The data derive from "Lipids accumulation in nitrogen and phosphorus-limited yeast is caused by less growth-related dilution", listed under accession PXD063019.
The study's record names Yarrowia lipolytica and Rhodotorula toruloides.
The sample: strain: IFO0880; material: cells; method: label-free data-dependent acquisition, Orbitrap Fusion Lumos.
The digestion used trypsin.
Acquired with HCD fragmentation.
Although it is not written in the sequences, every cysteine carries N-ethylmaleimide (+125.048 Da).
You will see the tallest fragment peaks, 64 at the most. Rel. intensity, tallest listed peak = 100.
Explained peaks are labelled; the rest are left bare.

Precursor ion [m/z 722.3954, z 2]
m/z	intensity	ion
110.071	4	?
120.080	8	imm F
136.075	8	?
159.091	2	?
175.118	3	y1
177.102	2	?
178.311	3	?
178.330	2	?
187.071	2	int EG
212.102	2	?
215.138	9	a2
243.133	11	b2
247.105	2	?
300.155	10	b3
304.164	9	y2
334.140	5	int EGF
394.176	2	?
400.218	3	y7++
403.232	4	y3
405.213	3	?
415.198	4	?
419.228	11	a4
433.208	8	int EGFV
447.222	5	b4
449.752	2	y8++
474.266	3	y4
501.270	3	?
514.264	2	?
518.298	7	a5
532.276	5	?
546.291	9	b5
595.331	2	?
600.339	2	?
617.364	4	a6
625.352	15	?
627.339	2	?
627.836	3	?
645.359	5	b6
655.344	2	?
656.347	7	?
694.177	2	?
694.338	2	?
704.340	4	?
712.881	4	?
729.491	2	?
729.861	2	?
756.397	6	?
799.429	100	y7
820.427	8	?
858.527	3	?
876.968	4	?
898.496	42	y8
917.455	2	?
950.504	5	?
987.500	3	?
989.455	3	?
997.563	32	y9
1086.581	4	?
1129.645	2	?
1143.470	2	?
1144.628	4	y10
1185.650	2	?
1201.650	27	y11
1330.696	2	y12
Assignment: LEGFVVPVEAVER
Confidence: 99%
Chemical formula: C66H106N16O20
Bonds covered: 10 of 12
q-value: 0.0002
Precursor neutral mass: 1442.776 Da